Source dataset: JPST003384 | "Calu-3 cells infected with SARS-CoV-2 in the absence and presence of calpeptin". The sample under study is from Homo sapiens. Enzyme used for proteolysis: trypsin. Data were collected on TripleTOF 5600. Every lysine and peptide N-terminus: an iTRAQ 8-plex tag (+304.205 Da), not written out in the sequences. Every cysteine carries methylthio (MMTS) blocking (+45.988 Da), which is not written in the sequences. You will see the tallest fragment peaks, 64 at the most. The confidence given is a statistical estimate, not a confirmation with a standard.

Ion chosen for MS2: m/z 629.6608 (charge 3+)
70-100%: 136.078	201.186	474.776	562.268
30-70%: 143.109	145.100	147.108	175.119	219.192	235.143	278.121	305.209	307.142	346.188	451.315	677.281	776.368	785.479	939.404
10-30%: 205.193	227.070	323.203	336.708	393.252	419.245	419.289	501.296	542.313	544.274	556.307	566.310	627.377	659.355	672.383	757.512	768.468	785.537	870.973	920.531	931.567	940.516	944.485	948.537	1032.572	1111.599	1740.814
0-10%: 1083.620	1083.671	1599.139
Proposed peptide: RGPGLYYVDSEGNR
Confidence: 99%
Lower-ranked matches: -
Theoretical neutral mass: 1885.9589 Da
Precursor mass error: +0.9 ppm
Bond coverage: 8 of 13
Taxon: Homo sapiens
Order not fixed by the main ion series: R1-G4, S10-E11, G12-N13
Ions assigned:
- 136.078: imm. Y
- 175.119: y_1
- 305.209: cleaved tag
- 336.708: b_4++
- 346.188: y_3
- 393.252: b_5++
- 474.776: b_6++
- 556.307: b_7++
- 562.268: y_5
- 677.281: y_6
- 768.468: b_5-NH3
- 776.368: y_7
- 785.479: b_5
- 939.404: y_8
- 1083.620: a_7
- 1111.599: b_7